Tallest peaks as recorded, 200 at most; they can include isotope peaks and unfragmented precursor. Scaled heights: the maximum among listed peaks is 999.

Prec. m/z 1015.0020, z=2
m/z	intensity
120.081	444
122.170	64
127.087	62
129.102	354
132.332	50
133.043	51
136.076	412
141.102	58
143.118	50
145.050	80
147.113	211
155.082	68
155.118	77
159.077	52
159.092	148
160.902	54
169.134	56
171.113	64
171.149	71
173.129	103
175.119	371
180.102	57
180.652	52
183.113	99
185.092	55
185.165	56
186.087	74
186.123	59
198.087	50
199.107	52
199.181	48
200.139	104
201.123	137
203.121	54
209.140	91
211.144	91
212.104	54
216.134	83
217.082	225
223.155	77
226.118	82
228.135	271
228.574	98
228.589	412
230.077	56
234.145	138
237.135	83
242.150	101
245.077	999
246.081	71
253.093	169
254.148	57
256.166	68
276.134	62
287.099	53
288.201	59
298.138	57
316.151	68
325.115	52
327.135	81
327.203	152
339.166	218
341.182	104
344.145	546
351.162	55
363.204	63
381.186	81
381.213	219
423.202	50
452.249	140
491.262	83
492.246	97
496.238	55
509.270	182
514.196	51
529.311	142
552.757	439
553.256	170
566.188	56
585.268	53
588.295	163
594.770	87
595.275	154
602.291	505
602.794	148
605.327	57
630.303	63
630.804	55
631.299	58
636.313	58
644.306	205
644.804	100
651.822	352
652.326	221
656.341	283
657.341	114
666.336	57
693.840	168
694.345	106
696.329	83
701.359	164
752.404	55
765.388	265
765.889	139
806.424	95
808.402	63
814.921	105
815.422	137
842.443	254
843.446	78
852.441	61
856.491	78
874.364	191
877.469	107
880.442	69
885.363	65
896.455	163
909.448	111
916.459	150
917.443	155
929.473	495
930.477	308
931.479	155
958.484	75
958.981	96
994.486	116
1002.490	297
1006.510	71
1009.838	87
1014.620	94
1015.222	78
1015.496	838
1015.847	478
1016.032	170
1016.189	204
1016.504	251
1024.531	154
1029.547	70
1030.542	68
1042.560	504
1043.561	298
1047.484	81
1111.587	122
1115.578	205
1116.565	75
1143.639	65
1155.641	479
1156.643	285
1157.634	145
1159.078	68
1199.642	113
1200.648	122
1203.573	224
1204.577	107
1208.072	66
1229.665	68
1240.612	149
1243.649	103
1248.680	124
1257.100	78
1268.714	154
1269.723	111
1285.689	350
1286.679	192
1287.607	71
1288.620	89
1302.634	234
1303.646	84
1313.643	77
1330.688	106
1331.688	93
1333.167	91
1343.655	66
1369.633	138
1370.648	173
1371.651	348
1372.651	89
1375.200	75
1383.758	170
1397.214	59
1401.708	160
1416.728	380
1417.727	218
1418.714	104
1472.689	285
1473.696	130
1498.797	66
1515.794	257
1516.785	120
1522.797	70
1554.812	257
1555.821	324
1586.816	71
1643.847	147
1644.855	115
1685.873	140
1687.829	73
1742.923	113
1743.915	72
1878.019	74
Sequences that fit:
  DEVMGDNLLLSSVFQFSK | confident, 99%
Mods: none
Formula: C90H141N21O30S
Calculated monoisotopic mass: 2027.9874 Da
Error: +1.0 ppm
Share of listed intensity explained: 28%
Backbone bonds with an ion: 13 of 17
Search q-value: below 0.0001
Measured neutral mass: 2027.989 Da
Residues whose order the peaks leave open: D1-E2, G5-N7, S12-V13
Labelled peaks:
ion	m/z
imm. F	120.081
y1-H2O	129.102
y1	147.113
y2-H2O	216.134
a2	217.082
y2	234.145
b2	245.077
b2 M+1	246.081
internal-GDN	287.099
a3	316.151
b3	344.145
y3-H2O	363.204
y3	381.213
internal-FQF	423.202
y4-H2O	491.262
y4-NH3	492.246
y4	509.270
b5-H2O	514.196
y5	656.341
y5 M+1	657.341
y7	842.443
y7 M+1	843.446
b8	874.364
y8	929.473
y8 M+1	930.477
y8 M+2	931.479
y9	1042.560
y9 M+1	1043.561
y10	1155.641
y10 M+1	1156.643
y11	1268.714
y11 M+1	1269.723
y14	1554.812
y14 M+1	1555.821
y15	1685.873

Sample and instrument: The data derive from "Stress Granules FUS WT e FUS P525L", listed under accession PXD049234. Taxonomy: Homo sapiens. Sample conditions: material: stress granule immunoprecipitate; genotype: FUS wild type; treatment: anti-GFP pull-down (GFP-G3BP1); stress: sodium arsenite 0.5 mM. Proteolytic enzyme: trypsin. MS instrument: Orbitrap Exploris 480 | fragmentation: HCD.